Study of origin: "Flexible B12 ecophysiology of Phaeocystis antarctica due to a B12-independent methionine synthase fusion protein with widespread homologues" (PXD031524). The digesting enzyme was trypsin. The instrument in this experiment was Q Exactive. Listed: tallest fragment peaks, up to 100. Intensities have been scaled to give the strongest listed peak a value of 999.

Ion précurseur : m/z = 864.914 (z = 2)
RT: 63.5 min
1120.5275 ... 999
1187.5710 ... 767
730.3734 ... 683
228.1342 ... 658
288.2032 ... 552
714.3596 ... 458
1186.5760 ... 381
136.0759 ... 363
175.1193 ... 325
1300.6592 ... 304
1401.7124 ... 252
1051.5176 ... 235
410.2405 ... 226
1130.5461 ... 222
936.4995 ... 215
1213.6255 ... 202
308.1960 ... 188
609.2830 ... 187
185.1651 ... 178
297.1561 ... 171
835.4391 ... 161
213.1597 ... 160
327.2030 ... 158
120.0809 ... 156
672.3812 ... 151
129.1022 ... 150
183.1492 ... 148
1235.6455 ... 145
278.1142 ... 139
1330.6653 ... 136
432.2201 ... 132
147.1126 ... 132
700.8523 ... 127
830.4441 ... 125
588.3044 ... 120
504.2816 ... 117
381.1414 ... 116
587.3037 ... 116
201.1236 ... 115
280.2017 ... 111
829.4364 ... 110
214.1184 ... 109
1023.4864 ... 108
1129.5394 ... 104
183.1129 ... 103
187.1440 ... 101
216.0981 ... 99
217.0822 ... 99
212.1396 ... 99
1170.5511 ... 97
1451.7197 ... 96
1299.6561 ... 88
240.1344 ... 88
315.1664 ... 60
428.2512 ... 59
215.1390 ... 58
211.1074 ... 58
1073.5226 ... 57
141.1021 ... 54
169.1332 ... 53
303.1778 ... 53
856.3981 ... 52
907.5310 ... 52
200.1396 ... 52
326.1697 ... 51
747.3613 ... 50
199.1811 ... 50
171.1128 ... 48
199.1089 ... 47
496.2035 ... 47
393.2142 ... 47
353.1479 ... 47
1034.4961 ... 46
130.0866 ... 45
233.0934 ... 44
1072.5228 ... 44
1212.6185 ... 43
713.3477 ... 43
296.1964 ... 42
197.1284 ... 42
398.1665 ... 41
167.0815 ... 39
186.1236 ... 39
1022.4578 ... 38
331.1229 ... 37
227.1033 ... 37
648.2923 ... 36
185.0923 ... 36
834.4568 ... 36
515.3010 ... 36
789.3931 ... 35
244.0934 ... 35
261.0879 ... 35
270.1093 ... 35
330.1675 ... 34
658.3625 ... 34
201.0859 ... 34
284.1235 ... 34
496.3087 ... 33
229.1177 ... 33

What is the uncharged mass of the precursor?
It is 1727.813 Da, since (m/z − 1.00728) × 2 gives that value.

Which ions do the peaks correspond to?
y1 175.12
y2 303.18
y3 432.22
y5 648.29
y6 747.36
y8 1023.49
y9 1120.53
y11 1330.67
y12^2 714.36
b5 496.20
b6 609.28
b4-H2O 381.14
prec-NH3^2 856.40
internal GDP 270.11
internal PPI 308.20
internal EVT 330.17
imm. F 120.08

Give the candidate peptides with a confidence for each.
EGDPPIPFEVTDEQR [almost certain]

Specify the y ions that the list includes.
y1, y2, y3, y5, y6, y8, y9, y11 and y12.

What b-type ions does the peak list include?
b5 and b6.

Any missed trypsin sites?
Missed cleavages: none.

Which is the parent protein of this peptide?
Phytanoyl-CoA dioxygenase (PANT1444_LOCUS12959, A0A7S0ETE4), residues 77 to 91.